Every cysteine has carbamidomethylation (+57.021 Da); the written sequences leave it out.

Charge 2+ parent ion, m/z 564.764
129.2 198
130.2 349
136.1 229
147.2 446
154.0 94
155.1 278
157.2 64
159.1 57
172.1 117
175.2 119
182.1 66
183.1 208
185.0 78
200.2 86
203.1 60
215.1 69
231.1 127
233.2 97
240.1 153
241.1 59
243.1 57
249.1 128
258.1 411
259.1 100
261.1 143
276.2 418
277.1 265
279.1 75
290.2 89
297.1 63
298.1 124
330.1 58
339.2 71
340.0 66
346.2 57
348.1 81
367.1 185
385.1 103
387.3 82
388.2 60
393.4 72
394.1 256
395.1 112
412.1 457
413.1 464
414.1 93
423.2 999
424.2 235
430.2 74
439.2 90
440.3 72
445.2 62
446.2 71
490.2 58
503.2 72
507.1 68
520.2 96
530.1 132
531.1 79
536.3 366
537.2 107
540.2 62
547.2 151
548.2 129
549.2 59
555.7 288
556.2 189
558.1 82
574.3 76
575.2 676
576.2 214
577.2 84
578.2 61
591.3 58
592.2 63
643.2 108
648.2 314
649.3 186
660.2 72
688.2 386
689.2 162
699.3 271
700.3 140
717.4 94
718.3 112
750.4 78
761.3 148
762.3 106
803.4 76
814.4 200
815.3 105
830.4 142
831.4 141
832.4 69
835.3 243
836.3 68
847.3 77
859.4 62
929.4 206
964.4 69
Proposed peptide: QADDYIFEK, probability 0.99
Modified residues: none
Molecular formula: C51H73N11O18
Share of listed intensity explained: 49%
Bond coverage: 7 of 8
Neutral mass: 1127.513 Da
Residues whose order the peaks leave open: Q1-A2
Marked peaks: 423.2 = y3; 575.2 = b5-H2O; 413.1 = b4-NH3; 412.1 = b4-H2O; 147.2 = y1; 276.2 = y2; 258.1 = y2-H2O; 688.2 = b6-H2O; 536.3 = y4; 555.7 = precursor-H2O^2; 699.3 = y5; 835.3 = b7-H2O; 424.2 = y3 iso1; 136.1 = imm Y; 183.1 = b2-NH3; 929.4 = y7; 814.4 = y6; 700.3 = y5 iso1; 298.1 = b3-NH3; 172.1 = a2; 537.2 = y4 iso1; 815.3 = y6 iso1; 414.1 = b4-NH3 iso1; 200.2 = b2; 430.2 = b4; 964.4 = b8-H2O; 182.1 = b2-H2O; 297.1 = b3-H2O

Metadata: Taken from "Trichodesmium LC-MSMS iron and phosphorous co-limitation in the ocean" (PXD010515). The origin of the sample is Trichodesmium erythraeum IMS101. Experimental condition: strain: IMS101. Digestion enzyme: trypsin. Instrument for these spectra: Orbitrap Fusion. Low-resolution MS/MS; allow 0.5 m/z on fragment masses.